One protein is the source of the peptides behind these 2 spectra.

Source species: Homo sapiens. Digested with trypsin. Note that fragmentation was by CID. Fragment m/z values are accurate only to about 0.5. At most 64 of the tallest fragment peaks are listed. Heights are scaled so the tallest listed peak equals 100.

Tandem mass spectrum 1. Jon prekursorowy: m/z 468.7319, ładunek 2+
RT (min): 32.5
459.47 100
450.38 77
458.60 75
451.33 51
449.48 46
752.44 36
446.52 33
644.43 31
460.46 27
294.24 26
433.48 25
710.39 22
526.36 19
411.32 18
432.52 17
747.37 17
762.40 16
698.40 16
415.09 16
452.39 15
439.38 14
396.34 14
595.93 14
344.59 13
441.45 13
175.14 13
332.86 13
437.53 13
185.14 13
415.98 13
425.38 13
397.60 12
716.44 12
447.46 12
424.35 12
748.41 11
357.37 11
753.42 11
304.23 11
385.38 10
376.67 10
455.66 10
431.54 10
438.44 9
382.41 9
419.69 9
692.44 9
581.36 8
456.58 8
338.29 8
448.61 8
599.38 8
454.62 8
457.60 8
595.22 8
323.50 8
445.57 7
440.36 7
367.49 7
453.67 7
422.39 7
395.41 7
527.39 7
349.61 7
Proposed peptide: (+27.99)-RPETSYR
Reliability: 85%
Peaks accounted for:
459.47 100 = prec-H2O(2+)
450.38 77 = n/a
458.60 75 = n/a
451.33 51 = n/a
449.48 46 = n/a
752.44 36 = y6
446.52 33 = n/a
644.43 31 = n/a
460.46 27 = n/a
294.24 26 = n/a
433.48 25 = n/a
710.39 22 = n/a
526.36 19 = y4
411.32 18 = b3
432.52 17 = n/a
747.37 17 = n/a
762.40 16 = b6
698.40 16 = n/a
415.09 16 = n/a
452.39 15 = n/a
439.38 14 = n/a
396.34 14 = n/a
595.93 14 = n/a
344.59 13 = n/a
441.45 13 = n/a
175.14 13 = y1
332.86 13 = n/a
437.53 13 = n/a
185.14 13 = b1
415.98 13 = n/a
425.38 13 = y3
397.60 12 = n/a
716.44 12 = n/a
447.46 12 = n/a
424.35 12 = n/a
748.41 11 = n/a
357.37 11 = n/a
753.42 11 = y6 13C
304.23 11 = n/a
385.38 10 = n/a
376.67 10 = n/a
455.66 10 = n/a
431.54 10 = n/a
438.44 9 = n/a
382.41 9 = n/a
419.69 9 = n/a
692.44 9 = n/a
581.36 8 = b5-H2O
456.58 8 = n/a
338.29 8 = y2
448.61 8 = n/a
599.38 8 = b5
454.62 8 = n/a
457.60 8 = n/a
595.22 8 = n/a
323.50 8 = n/a
445.57 7 = n/a
440.36 7 = n/a
367.49 7 = n/a
453.67 7 = n/a
422.39 7 = n/a
395.41 7 = n/a
527.39 7 = y4 13C
349.61 7 = n/a

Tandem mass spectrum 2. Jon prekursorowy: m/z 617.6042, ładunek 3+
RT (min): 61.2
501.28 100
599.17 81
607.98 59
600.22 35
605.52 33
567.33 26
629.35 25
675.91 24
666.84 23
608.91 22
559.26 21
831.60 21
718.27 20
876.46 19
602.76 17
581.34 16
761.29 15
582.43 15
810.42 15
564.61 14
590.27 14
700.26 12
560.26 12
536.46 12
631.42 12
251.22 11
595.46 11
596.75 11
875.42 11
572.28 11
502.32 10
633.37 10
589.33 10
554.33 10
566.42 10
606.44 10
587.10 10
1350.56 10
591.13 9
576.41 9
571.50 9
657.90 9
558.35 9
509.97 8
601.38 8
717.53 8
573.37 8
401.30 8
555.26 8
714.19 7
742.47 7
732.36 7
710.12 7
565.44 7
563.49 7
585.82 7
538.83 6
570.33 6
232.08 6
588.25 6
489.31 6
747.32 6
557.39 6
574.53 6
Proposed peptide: EQC(+57.02)TAGAGC(+57.02)C(+71.04)LQPATGR
Reliability: 90%
Peaks accounted for:
501.28 100 = y5
599.17 81 = n/a
607.98 59 = n/a
600.22 35 = n/a
605.52 33 = n/a
567.33 26 = y10(2+)
629.35 25 = y6
675.91 24 = b12(2+)
666.84 23 = y13(2+) or b12-H2O(2+)
608.91 22 = n/a
559.26 21 = n/a
831.60 21 = n/a
718.27 20 = b7
876.46 19 = n/a
602.76 17 = y11(2+) or b11-H2O(2+)
581.34 16 = n/a
761.29 15 = n/a
582.43 15 = n/a
810.42 15 = b15(2+)
564.61 14 = n/a
590.27 14 = b5
700.26 12 = b7-H2O
560.26 12 = n/a
536.46 12 = n/a
631.42 12 = y12(2+)
251.22 11 = n/a
595.46 11 = n/a
596.75 11 = n/a
875.42 11 = n/a
572.28 11 = b5-H2O
502.32 10 = y5 13C
633.37 10 = n/a
589.33 10 = n/a
554.33 10 = n/a
566.42 10 = n/a
606.44 10 = n/a
587.10 10 = n/a
1350.56 10 = b12
591.13 9 = n/a
576.41 9 = n/a
571.50 9 = n/a
657.90 9 = y13-H2O(2+)
558.35 9 = y10-H2O(2+)
509.97 8 = n/a
601.38 8 = n/a
717.53 8 = y14(2+)
573.37 8 = n/a
401.30 8 = n/a
555.26 8 = n/a
714.19 7 = n/a
742.47 7 = y7
732.36 7 = n/a
710.12 7 = n/a
565.44 7 = n/a
563.49 7 = n/a
585.82 7 = n/a
538.83 6 = y9(2+)
570.33 6 = n/a
232.08 6 = y2
588.25 6 = n/a
489.31 6 = n/a
747.32 6 = n/a
557.39 6 = n/a
574.53 6 = n/a

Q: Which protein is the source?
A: Tenascin (TNC, P24821).